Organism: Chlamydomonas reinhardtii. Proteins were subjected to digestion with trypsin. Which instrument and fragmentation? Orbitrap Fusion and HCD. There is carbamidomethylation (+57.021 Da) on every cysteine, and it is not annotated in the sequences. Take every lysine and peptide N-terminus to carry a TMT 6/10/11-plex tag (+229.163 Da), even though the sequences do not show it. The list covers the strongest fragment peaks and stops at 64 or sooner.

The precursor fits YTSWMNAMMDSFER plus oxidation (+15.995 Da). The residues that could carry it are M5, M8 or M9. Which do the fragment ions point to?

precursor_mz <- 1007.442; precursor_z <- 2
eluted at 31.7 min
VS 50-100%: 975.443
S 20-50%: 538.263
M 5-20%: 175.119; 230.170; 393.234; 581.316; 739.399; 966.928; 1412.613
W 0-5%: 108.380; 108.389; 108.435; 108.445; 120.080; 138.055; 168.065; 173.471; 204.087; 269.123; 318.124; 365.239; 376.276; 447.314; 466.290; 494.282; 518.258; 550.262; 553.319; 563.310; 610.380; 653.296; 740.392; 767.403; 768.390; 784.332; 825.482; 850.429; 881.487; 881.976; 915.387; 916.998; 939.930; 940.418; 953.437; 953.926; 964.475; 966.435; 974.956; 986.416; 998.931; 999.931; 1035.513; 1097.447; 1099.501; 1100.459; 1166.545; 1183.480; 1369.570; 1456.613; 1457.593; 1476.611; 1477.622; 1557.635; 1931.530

What is seen for y7 at 915.387, y8 at 986.416 and y9 at 1100.459 fits M5 and does not fit M8. Checked against y7 at 915.387, y8 at 986.416 and y9 at 1100.459: M5 fits, no fit for M9. Site assignment: M5 (YTSWM[Oxidation]NAMMDSFER).

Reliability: confident
Ion assignments: 120.080 -> imm(F); 175.119 -> y1; 230.170 -> cleaved tag; 365.239 -> a1; 393.234 -> b1; 466.290 -> a2; 494.282 -> b2; 538.263 -> y4; 553.319 -> a3; 563.310 -> b3-H2O; 581.316 -> b3; 653.296 -> y5; 739.399 -> a4; 767.403 -> b4; 784.332 -> y6; 850.429 -> b5-CH4SO; 915.387 -> y7; 964.475 -> b6-CH4SO; 975.443 -> prec-CH4SO 2+; 986.416 -> y8; 998.931 -> prec-NH3 2+; 1035.513 -> b7-CH4SO; 1099.501 -> b7; 1100.459 -> y9; 1369.570 -> y11-CH4SO; 1412.613 -> b10-CH4SO; 1476.611 -> b10; 1477.622 -> b10 isotope